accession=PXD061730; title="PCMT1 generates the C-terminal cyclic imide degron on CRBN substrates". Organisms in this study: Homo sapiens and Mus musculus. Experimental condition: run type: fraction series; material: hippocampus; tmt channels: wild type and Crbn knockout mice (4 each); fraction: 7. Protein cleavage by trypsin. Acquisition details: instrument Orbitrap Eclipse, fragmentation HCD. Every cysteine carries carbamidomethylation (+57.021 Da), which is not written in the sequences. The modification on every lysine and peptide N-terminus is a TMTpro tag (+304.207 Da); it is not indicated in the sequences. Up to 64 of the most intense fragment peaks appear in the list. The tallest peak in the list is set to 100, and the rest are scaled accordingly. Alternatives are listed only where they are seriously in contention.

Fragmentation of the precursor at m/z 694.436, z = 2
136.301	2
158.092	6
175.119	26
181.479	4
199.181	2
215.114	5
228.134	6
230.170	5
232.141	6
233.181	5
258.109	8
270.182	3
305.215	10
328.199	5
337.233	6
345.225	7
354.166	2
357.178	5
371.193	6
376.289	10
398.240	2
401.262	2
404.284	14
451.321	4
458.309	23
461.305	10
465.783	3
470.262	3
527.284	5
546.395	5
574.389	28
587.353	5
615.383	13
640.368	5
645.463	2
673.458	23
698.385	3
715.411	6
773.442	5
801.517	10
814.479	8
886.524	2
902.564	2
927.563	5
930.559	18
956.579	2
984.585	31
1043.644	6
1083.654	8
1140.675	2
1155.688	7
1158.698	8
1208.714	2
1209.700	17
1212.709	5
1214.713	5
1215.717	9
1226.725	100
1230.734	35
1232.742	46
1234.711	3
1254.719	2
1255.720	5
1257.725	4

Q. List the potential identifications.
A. VGLVQELLGR (confidence 99%)

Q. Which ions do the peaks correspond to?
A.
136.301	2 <none>
158.092	6 <y1-NH3>
175.119	26 <y1>
181.479	4 <none>
199.181	2 <none>
215.114	5 <y2-NH3>
228.134	6 <internal VQ>
230.170	5 <none>
232.141	6 <y2>
233.181	5 <none>
258.109	8 <internal QE>
270.182	3 <internal GLV>
305.215	10 <whole tag>
328.199	5 <y3-NH3>
337.233	6 <none>
345.225	7 <y3>
354.166	2 <none>
357.178	5 <internal VQE>
371.193	6 <internal QEL>
376.289	10 <a1>
398.240	2 <internal GLVQ>
401.262	2 <none>
404.284	14 <b1>
451.321	4 <none>
458.309	23 <y4>
461.305	10 <b2>
465.783	3 <none>
470.262	3 <internal LVQE>
527.284	5 <none>
546.395	5 <a3>
574.389	28 <b3>
587.353	5 <y5>
615.383	13 <none>
640.368	5 <none>
645.463	2 <a4>
673.458	23 <b4>
698.385	3 <y6-NH3>
715.411	6 <y6>
773.442	5 <none>
801.517	10 <b5>
814.479	8 <y7>
886.524	2 <none>
902.564	2 <a6>
927.563	5 <y8>
930.559	18 <b6>
956.579	2 <none>
984.585	31 <y9>
1043.644	6 <b7>
1083.654	8 <none>
1140.675	2 <none>
1155.688	7 <none>
1158.698	8 <none>
1208.714	2 <none>
1209.700	17 <none>
1212.709	5 <none>
1214.713	5 <none>
1215.717	9 <none>
1226.725	100 <none>
1230.734	35 <none>
1232.742	46 <none>
1234.711	3 <none>
1254.719	2 <none>
1255.720	5 <none>
1257.725	4 <none>